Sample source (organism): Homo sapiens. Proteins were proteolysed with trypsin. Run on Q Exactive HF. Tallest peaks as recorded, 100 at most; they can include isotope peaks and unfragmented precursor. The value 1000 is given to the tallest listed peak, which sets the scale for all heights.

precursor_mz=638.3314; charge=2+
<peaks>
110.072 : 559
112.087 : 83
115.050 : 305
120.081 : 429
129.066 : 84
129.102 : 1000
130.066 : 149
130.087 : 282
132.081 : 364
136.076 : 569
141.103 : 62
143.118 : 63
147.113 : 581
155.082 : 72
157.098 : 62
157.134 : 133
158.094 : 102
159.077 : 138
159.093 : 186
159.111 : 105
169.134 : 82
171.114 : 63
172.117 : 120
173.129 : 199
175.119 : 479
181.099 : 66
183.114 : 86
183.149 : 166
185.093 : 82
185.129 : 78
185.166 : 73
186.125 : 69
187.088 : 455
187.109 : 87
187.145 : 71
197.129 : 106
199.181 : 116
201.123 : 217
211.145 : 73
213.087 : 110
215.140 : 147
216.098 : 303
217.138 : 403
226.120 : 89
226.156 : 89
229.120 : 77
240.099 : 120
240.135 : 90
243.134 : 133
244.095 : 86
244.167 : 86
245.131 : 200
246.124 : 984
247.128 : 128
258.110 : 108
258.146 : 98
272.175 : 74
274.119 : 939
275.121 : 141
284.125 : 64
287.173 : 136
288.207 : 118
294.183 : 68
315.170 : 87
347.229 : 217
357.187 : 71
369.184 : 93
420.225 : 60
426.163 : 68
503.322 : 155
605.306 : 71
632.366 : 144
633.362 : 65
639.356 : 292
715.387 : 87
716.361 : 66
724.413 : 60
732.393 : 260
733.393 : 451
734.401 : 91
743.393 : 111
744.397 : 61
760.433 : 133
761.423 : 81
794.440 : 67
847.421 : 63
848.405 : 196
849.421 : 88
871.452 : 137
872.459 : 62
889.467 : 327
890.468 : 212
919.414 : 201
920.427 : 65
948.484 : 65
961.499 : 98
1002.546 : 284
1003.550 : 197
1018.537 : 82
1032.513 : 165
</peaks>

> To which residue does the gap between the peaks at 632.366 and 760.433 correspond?
For a gap of 128.067, the match is glutamine (Q), with residue mass 128.059.

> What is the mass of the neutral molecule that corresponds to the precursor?
A neutral mass of 1274.648 Da follows from (m/z − 1.00728) × 2.

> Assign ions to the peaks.
- y1-H2O, 129.102
- y1-NH3, 130.087
- y1, 147.113
- imm. W, 159.093
- internal-GVT-H2O, 240.135
- a2, 246.124
- a2 iso1, 247.128
- internal-GVT, 258.146
- b2, 274.119
- b2 iso1, 275.121
- y3, 347.229
- y5, 503.322
- y6, 632.366
- y7-NH3, 743.393
- y7-NH3 iso1, 744.397
- y7, 760.433
- y8-H2O, 871.452
- y8-H2O iso1, 872.459
- y8, 889.467
- y8 iso1, 890.468
- y9, 1002.546
- y9 iso1, 1003.550

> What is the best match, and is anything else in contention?
  SWIEQEGVTVK: 99%

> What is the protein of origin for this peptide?
Annexin A8 (ANXA8, P13928), residues 6 to 16.

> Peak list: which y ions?
y1, y3, y5, y6, y7, y8 and y9.

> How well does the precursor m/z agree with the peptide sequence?
The error is -1.9 ppm, given a calculated m/z of 638.3326.